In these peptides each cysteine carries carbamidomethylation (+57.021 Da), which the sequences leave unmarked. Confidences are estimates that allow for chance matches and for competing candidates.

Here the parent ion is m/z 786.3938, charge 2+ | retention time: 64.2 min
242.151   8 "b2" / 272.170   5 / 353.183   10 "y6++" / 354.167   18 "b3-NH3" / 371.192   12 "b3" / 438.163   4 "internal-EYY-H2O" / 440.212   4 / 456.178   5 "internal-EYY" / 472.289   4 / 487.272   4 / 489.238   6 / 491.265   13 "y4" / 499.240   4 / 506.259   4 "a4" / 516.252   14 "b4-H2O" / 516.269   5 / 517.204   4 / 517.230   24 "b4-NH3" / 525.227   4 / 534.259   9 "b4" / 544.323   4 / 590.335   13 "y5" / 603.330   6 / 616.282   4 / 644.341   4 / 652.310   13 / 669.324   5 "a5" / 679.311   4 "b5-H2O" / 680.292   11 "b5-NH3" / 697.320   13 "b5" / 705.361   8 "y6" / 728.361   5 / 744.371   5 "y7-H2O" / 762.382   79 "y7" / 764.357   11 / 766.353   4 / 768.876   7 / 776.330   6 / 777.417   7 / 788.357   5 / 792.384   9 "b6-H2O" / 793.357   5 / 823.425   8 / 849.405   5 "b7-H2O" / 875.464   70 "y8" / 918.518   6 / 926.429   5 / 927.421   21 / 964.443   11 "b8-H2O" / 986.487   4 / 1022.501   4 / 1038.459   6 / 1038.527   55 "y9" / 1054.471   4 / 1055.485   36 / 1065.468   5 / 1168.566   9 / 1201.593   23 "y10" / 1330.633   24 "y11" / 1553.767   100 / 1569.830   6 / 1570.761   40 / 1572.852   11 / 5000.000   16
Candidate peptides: {"QIEYYLGDVNMVK": "99%"}
Modifications: none; Formula: C71H110N16O22S; Monoisotopic mass: 1570.7701 Da; Precursor mass error: +1.9 ppm; Bonds covered: 8 of 12; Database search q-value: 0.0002; Observed mass: 1570.773 Da; Residues whose order the peaks leave open: Q1-I2, N10-K13

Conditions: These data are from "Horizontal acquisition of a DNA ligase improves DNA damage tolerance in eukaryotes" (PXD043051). Species: Adineta vaga. The sample: material: whole animal soluble protein extract. Protein cleavage by trypsin. Instrument = timsTOF Pro.